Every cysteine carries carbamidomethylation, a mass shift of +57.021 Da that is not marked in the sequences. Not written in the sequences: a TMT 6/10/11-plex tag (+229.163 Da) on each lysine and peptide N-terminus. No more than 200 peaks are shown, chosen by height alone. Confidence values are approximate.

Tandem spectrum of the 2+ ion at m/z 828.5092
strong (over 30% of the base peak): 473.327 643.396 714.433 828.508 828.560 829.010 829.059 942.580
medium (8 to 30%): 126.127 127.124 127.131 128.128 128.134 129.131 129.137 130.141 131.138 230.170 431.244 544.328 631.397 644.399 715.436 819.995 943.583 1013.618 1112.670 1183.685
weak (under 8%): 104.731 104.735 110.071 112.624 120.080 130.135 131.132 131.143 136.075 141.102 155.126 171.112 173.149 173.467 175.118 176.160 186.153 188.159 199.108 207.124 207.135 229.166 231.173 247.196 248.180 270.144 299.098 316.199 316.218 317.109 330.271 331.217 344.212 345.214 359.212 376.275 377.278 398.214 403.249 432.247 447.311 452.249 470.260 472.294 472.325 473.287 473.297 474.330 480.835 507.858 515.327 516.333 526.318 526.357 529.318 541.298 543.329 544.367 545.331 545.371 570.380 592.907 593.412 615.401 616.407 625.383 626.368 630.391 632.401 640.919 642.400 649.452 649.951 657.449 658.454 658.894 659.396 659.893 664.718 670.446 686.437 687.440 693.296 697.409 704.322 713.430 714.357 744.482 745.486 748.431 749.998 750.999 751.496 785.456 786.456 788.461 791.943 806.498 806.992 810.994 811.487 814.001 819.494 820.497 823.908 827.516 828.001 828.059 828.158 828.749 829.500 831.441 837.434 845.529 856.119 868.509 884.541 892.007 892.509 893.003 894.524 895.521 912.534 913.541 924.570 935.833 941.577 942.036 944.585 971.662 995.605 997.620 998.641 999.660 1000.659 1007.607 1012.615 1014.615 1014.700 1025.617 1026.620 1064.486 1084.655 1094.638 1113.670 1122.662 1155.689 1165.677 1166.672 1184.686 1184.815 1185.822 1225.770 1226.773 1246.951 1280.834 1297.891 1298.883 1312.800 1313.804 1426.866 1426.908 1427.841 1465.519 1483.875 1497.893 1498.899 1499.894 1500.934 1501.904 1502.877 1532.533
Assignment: NSLVAPTISAPK
Reliability: near certain
PTMs: only the fixed ones
Molecular formula: C69[13C]8H132N16[15N]2O21
Calculated monoisotopic mass: 1655.0024 Da
Error: +0.9 ppm
Share of listed intensity explained: 74%
Backbone bonds with an ion: 11 of 11
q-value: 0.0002
Protein: RNA-binding protein VTS1 (CTHT_0027430, G0S749)
Protein positions: 254-265
Protein's organism: Chaetomium thermophilum
Observed mass: 1655.004 Da
Annotated peaks:
reporter	126.127
reporter	127.124
reporter	127.131
reporter	128.128
reporter	128.134
reporter	129.131
reporter	129.137
reporter	130.135
reporter	130.141
reporter	131.132
reporter	131.138
reporter	131.143
internal-VA	171.112
internal-PT	199.108
whole tag	230.170
whole tag iso1	231.173
internal-APT	270.144
a1	316.218
b1	344.212
b1 iso1	345.214
y1	376.275
y1 iso1	377.278
a2	403.249
b2	431.244
b2 iso1	432.247
internal-PTISA	470.260
y2	473.327
y2 iso1	474.330
a3	516.333
b3-H2O	526.318
y3-H2O	526.357
b3	544.328
y3	544.367
b3 iso1	545.331
y3 iso1	545.371
a4	615.401
a4 iso1	616.407
b4-H2O	625.383
b4-NH3	626.368
y4	631.397
y4 iso1	632.401
b4	643.396
b4 iso1	644.399
a5	686.437
a5 iso1	687.440
b5-NH3	697.409
b5	714.433
b5 iso1	715.436
y5	744.482
y5 iso1	745.486
b6	811.487
parent-H2O++	819.494
parent-NH3++	819.995
parent-NH3++ iso1	820.497
parent++	828.508
parent++ iso1	829.010
y6	845.529
a7	884.541
b7-H2O	894.524
b7-H2O iso1	895.521
b7	912.534
b7 iso1	913.541
y7-H2O	924.570
y7	942.580
y7 iso1	943.583
y7 iso2	944.585
y8-H2O	995.605
a8	997.620
b8-H2O	1007.607
y8	1013.618
y8 iso1	1014.615
b8	1025.617
b8 iso1	1026.620
b9-H2O	1094.638
a10	1155.689
b10-H2O	1165.677
b10-H2O iso1	1166.672
b10	1183.685
b10 iso1	1184.686
y10	1225.770
y10 iso1	1226.773
y11	1312.800
y11 iso1	1313.804
Probably co-isolated: ELGIKPLAK/2 at m/z 828.55, with y2 447.311, b2 472.294, b3 529.318, b4 642.400, y4 657.449, b5 999.660, y5 1014.700, y7 1184.815, b8 1280.834, y8 1297.891

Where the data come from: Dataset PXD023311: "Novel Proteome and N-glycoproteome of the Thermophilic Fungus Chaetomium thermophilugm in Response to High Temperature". Taxonomy: Thermochaetoides thermophila. The sample: strain: CGMCC 3.17990; material: mycelium; medium: CCM medium; time: 3 days growth; temperature: 30, 50 and 55 °C mixed in one TMT set; fraction: 3. Proteolytic enzyme: trypsin. The spectra come from Q Exactive Plus, and fragmentation was by HCD.